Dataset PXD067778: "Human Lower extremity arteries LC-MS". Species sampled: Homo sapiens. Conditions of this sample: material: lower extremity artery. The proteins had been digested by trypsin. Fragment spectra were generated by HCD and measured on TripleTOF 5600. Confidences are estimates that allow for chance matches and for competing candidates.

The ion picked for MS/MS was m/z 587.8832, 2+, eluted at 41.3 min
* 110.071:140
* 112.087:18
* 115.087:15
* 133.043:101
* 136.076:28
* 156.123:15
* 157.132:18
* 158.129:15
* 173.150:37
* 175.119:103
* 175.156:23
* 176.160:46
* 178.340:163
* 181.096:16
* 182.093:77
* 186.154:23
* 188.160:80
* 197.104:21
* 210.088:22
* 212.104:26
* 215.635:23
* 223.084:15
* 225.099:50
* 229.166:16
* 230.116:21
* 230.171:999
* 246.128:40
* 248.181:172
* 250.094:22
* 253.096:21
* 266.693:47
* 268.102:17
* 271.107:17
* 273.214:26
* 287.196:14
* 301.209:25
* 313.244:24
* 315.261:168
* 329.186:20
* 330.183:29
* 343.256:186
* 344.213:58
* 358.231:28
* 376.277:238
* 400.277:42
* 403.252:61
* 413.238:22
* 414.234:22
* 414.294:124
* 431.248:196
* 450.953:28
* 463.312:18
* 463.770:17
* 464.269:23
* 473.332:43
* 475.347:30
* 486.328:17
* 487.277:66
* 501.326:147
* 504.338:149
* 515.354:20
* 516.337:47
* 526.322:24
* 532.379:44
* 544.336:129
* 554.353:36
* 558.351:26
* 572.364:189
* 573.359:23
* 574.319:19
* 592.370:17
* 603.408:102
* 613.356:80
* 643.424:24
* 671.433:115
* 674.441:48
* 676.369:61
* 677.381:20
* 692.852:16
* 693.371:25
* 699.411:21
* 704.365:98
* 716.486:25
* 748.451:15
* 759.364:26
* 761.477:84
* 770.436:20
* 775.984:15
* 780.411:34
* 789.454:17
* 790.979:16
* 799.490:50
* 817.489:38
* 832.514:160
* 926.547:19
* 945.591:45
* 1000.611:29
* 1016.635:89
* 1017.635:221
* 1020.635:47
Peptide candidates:
1. [TMT6plex]-IASAVQK[TMT6plex] (prob. 99%)
Modifications: a TMT 6/10/11-plex tag on the N-terminus and a TMT 6/10/11-plex tag on K7
Error: +2.7 ppm
Bond coverage: 6 of 6
Neutral mass: 1173.752 Da
Residues the ladder does not order: none
Assignments: 212.10 -> internal ASA-H2O, 230.12 -> internal ASA, 230.17 -> whole tag, 315.26 -> a1, 329.19 -> internal ASAV, 343.26 -> b1, 376.28 -> y1, 414.29 -> b2, 473.33 -> a3, 486.33 -> y2-H2O, 501.33 -> b3, 504.34 -> y2, 554.35 -> b4-H2O, 572.36 -> b4, 603.41 -> y3, 671.43 -> b5, 674.44 -> y4, 761.48 -> y5, 799.49 -> b6, 832.51 -> y6